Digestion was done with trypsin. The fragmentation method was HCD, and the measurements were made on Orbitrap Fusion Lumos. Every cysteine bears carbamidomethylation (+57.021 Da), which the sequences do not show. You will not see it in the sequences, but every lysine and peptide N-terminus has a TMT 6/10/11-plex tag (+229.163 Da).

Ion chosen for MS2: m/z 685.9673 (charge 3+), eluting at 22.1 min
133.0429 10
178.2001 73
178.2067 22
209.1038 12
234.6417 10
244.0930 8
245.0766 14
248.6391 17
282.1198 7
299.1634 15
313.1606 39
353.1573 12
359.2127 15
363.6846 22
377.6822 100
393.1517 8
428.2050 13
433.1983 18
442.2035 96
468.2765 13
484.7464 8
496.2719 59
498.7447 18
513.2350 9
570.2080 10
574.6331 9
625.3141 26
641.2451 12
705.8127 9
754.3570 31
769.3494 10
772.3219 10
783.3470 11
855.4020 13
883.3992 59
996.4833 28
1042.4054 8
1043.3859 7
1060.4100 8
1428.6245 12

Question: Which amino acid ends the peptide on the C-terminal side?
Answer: Aspartate (D).

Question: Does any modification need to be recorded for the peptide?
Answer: Nope.

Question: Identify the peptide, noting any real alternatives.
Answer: EHEEELCQSGHATGQD, near certain, 99%

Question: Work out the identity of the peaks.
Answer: 772.3219 y8; 1060.4100 y10; 359.2127 b1; 496.2719 b2; 248.6391 b2(2+); 625.3141 b3; 313.1606 b3(2+); 754.3570 b4; 377.6822 b4(2+); 883.3992 b5; 442.2035 b5(2+); 996.4833 b6; 498.7447 b6(2+); 1428.6245 b10; 783.3470 b11(2+); 244.0930 y2-H2O; 245.0766 y2-NH3; 1042.4054 y10-H2O; 1043.3859 y10-NH3; 433.1983 b5-H2O(2+); 705.8127 b10-H2O(2+); 468.2765 a2; 855.4020 a5; 209.1038 HA internal; 282.1198 SGH internal; 353.1573 SGHA internal; 133.0429 immonium C(cam)